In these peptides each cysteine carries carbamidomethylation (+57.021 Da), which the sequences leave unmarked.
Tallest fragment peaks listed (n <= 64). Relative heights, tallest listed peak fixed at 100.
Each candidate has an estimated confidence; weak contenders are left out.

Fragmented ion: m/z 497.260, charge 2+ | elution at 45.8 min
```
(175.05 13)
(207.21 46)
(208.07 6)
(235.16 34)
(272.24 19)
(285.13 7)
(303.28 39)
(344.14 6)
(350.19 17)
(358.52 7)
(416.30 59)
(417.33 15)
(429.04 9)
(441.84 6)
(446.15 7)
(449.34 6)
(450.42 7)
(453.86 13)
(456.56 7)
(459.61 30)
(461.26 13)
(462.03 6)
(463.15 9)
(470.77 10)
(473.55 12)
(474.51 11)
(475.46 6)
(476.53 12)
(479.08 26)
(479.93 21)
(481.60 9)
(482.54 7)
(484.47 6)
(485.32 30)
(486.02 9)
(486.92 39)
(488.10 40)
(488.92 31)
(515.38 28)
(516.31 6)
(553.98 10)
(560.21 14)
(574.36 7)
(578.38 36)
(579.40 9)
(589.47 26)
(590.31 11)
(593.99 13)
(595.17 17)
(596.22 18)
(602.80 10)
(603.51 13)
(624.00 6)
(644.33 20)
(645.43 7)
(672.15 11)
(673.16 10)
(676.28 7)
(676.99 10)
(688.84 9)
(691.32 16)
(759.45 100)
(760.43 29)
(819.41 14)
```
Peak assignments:
| m/z | ion |
|---|---|
| 175.05 | y(1) |
| 303.28 | y(2) |
| 416.30 | y(3) |
| 515.38 | y(4) |
| 644.33 | y(5) |
| 759.45 | y(6) |
| 453.86 | y(7)++ |
| 235.16 | b(2) |
| 350.19 | b(3) |
| 578.38 | b(5) |
| 691.32 | b(6) |
| 819.41 | b(7) |
| 285.13 | y(2)-H2O |
| 461.26 | b(4)-H2O |
| 560.21 | b(5)-H2O |
| 207.21 | a(2) |
| 488.10 | precursor-H2O++ |
| 417.33 | y(3) iso1 |
| 516.31 | y(4) iso1 |
| 579.40 | b(5) iso1 |
| 645.43 | y(5) iso1 |
| 760.43 | y(6) iso1 |
Ranking:
1. SFDEVLQR, secure, 99%
Modifications: none | Elemental formula: C43H68N12O15 | Calculated mass: 992.4927 Da | Bond coverage: 7 of 7 | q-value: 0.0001 | Residues the ladder does not order: none

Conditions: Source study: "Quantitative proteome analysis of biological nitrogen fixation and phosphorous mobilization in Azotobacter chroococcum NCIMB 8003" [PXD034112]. Experimental condition: organism: Azotobacter chroococcum; strain: NCIMB 8003; material: cells. For digestion, trypsin was used. Instrument: Orbitrap Fusion (fragmentation by CID). Fragment m/z values are accurate only to about 0.5.